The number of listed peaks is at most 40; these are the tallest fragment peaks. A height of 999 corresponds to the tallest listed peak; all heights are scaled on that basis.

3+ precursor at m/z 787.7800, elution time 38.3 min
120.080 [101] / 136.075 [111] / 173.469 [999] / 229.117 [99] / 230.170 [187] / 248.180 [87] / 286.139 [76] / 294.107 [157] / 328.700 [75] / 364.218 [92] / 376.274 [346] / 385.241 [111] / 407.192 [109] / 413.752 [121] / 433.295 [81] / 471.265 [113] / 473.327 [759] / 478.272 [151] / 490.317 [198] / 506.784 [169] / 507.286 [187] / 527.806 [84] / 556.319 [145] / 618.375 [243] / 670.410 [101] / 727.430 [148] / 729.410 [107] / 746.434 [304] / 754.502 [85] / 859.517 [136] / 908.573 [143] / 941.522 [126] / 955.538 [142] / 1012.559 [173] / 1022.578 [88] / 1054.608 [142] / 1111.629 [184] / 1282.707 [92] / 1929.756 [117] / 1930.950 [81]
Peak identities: nothing assigned
Top candidate: not identified
Measured neutral mass: 2360.318 Da

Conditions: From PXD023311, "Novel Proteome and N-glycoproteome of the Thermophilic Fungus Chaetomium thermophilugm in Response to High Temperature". Biological source: Thermochaetoides thermophila. The sample: strain: CGMCC 3.17990; material: mycelium; medium: CCM medium; time: 3 days growth; temperature: 30, 50 and 55 °C mixed in one TMT set; fraction: 4. The digest was prepared with trypsin. Acquisition: HCD on Q Exactive Plus.